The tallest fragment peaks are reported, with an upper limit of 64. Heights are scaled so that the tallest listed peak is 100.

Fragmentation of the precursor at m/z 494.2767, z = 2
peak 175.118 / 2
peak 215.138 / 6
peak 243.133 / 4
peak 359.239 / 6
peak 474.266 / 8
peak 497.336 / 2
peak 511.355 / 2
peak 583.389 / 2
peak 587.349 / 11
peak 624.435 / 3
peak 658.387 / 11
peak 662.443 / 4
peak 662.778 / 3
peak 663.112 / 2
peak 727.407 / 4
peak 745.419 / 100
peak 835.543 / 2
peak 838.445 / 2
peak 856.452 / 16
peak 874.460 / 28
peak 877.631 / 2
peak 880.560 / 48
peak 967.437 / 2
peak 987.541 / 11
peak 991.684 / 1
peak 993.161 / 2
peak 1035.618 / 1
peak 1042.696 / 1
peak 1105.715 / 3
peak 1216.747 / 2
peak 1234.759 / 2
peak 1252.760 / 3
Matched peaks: 175.118 = y1 +R, 359.239 = y3 +AL, 474.266 = y4 +D, 587.349 = y5 +L, 658.387 = y6 +A, 745.419 = y7 +S, 874.460 = y8 +E, 243.133 = b2 +LE, 727.407 = y7-18, 856.452 = y8-18, 215.138 = a2, 987.541 = p
Putative peptide: LESALDALR (99%)
Monoisotopic mass: 986.5397 Da
Backbone bonds with an ion: 7 of 8
Order taken from the database: A7-L8

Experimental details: Species of origin: Physcomitrium patens. Peptides were produced with trypsin as the protease. Source instrument: LTQ Orbitrap Velos.